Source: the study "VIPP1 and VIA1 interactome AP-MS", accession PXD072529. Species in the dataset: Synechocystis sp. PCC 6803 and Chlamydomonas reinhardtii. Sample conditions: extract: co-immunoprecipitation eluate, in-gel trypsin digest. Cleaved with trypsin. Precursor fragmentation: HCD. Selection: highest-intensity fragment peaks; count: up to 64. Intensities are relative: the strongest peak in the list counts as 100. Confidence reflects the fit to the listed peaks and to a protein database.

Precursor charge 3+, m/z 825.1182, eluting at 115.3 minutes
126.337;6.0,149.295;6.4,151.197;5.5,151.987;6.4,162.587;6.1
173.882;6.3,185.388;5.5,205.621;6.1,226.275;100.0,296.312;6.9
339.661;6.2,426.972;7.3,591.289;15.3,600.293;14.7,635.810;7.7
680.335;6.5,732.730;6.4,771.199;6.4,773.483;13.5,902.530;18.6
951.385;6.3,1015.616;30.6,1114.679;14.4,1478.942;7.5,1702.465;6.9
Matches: {"APAPAQHEAAATTAAVIESALTLIR": "60%", "something unlisted": "40%"}
Assigned peaks: 600.293 (b(13)-H2O^2), 635.810 (b(14)-H2O^2), 680.335 (b(15)^2), 773.483 (y(7)), 902.530 (y(8)), 1015.616 (y(9)), 1114.679 (y(10))